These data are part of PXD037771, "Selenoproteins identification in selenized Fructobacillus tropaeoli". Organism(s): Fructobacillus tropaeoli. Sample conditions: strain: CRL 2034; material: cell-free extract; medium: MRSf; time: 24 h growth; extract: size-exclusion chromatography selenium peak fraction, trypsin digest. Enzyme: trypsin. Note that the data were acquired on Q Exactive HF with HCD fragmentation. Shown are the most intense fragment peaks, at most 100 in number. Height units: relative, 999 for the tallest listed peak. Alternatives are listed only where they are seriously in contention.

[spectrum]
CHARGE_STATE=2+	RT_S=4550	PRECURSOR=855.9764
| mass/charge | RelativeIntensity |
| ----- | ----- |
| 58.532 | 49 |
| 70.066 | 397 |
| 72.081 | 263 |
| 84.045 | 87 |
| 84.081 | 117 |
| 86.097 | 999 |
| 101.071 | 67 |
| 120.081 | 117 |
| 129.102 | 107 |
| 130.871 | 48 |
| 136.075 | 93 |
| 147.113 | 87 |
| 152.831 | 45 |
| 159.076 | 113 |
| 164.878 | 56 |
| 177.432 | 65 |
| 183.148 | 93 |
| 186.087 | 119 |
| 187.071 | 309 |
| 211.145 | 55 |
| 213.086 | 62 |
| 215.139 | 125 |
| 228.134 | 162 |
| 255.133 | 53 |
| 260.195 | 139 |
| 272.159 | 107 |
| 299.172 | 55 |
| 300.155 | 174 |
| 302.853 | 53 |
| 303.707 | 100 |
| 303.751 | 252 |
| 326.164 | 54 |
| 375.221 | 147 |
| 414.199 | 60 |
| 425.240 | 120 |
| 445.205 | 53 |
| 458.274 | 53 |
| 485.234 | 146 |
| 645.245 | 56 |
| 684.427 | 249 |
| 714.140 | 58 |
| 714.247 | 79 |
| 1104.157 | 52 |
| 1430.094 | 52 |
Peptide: DALNAGPLAGFPLVDLK
How sure: 99%
PTMs: none | Molecular formula: C79H127N19O23 | Share of listed intensity explained: 72% | Bonds covered: 8 of 16 | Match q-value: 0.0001 | Neutral mass: 1709.938 Da | Stretches of unproven order: D1-A2, G6-F11, P12-V14
Fragment assignments: 70.066 [imm. P]; 72.081 [imm. V]; 84.081 [imm. K-NH3]; 86.097 [imm. L/I]; 120.081 [imm. F]; 129.102 [y1-H2O]; 147.113 [y1]; 159.076 [a2]; 183.148 [internal PL-CO]; 186.087 [internal NA]; 187.071 [b2]; 211.145 [internal PL]; 228.134 [internal LN]; 260.195 [y2]; 272.159 [a3]; 299.172 [internal ALN]; 300.155 [b3]; 375.221 [y3]; 414.199 [b4]; 425.240 [internal PLVD]; 485.234 [b5]; 684.427 [y6]